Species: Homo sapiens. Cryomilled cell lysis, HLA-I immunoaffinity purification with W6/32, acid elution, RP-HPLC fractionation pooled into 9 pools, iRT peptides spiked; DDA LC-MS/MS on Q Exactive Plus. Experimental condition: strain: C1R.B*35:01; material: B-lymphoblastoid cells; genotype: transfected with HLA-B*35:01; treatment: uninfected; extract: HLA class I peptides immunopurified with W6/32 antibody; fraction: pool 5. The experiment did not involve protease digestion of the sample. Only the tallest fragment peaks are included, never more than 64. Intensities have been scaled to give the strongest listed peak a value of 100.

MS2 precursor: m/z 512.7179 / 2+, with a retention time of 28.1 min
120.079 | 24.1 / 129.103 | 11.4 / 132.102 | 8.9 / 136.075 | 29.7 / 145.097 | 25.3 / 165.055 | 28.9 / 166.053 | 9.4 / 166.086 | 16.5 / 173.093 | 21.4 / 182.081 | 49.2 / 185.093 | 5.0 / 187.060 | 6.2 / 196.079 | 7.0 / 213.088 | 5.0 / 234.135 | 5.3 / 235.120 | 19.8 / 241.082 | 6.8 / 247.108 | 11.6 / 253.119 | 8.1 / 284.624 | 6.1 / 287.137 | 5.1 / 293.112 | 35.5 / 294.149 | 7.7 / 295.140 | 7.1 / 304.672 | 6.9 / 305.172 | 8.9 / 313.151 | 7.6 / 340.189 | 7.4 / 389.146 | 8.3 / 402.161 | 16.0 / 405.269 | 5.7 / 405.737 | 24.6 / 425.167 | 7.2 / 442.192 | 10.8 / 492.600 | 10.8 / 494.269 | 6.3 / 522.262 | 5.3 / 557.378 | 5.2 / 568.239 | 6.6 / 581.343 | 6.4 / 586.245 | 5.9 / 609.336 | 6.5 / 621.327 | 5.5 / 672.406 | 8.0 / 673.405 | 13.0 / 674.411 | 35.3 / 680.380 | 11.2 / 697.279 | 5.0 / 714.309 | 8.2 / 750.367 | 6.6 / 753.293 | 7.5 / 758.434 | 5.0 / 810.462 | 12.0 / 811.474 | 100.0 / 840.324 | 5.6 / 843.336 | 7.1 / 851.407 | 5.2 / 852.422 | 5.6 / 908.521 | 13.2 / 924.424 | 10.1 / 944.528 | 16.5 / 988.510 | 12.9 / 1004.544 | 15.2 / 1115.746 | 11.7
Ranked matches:
- TANDPSQEY	99%
Modifications: none; Elemental formula: C42H61N11O19; Monoisotopic mass: 1023.4145 Da; Precursor error: +6.6 ppm; Share of listed intensity explained: 29%; Bonds covered: 6 of 8; Taxon: Homo sapiens; Precursor neutral mass: 1023.421 Da
Fragment ions: 182.08 [y1]; 173.09 [b2]; 287.14 [b3]; 402.16 [b4]; 586.25 [b6]; 714.31 [b7]; 843.34 [b8]; 293.11 [y2-18]; 568.24 [b6-18]; 697.28 [b7-17]; 145.10 [a2]; 295.14 [int(PSQ-18)]; 313.15 [int(PSQ)]; 442.19 [int(PSQE)]; 136.08 [Imm-Y]